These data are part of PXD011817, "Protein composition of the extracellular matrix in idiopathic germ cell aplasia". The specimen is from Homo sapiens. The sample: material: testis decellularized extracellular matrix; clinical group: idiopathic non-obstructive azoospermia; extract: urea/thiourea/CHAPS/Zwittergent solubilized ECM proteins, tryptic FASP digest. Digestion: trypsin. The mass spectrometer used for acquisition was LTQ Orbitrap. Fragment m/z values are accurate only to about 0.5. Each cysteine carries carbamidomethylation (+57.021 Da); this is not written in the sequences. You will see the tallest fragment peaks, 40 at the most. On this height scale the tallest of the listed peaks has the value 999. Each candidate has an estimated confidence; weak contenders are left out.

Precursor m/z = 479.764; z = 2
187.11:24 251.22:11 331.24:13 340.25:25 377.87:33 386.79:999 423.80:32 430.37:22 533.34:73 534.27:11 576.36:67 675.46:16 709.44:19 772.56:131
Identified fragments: y8++ at 386.79, y8+ at 772.56, y6+ at 576.36, y8-H2O++ at 377.87, b2+ at 187.11, y9++ at 430.37, y7+ at 675.46, y3+ at 331.24
Candidate: VSPVSASSPK
Match probability: 0.99
Modifications: none; Chemical formula: C41H71N11O15; Theoretical neutral mass: 957.5131 Da; Intensity explained: 88%; Protein: Acrosomal protein KIAA1210 (KIAA1210, Q9ULL0); Observed mass: 957.513 Da; Order not fixed by the main ion series: S5-S7, S8-K10